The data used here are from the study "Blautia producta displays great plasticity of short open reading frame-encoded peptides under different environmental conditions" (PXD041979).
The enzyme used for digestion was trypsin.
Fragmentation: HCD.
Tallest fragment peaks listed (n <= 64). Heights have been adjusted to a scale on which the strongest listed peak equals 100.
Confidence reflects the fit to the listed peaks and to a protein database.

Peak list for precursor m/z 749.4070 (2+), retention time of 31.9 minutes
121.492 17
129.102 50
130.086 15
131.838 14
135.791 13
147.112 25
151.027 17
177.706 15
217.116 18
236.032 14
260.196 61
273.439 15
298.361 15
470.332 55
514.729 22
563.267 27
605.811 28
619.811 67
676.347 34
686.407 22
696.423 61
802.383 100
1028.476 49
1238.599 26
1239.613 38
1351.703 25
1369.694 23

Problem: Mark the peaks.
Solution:
129.10  y1-H2O
130.09  y1-NH3
147.11  y1
260.20  y2
470.33  y4
563.27  b10²⁺
619.81  b11²⁺
676.35  b12²⁺
696.42  y6
802.38  b7
1028.48  b9
1238.60  b11
1239.61  b11 M+1
1351.70  b12
1369.69  y12

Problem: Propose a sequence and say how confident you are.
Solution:
1. KAMAERDPEPILK, probability 0.99

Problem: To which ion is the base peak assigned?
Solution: m/z 802.383: b7, the first 7 residues (KAMAERD), charge 1+.